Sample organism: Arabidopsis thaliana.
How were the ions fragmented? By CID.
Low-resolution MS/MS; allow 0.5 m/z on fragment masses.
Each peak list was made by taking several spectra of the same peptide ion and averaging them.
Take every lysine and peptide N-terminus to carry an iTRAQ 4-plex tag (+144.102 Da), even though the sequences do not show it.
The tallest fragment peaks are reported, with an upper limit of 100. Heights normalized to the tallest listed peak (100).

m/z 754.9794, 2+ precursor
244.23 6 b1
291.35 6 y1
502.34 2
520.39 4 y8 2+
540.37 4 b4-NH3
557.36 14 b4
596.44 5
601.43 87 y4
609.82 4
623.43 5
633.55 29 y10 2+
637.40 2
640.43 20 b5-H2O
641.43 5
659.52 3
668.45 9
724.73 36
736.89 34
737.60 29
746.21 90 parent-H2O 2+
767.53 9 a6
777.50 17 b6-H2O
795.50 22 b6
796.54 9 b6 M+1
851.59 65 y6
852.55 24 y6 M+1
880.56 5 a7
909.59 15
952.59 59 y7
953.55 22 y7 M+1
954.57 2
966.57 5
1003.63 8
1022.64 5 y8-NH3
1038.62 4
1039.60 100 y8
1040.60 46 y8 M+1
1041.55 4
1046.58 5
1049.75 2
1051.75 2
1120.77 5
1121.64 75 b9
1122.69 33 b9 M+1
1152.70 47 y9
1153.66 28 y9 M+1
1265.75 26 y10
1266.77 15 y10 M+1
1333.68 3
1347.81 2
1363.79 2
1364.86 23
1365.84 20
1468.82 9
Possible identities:
* VILSTHLGRPK, probability 99%
Modifications: only the fixed ones
Elemental formula: C63[13C]6H121N19[15N]2O16
Monoisotopic mass: 1507.9442 Da
Matched intensity: 78%
Backbone bonds with an ion: 9 of 10
Stretches of unproven order: G8-R9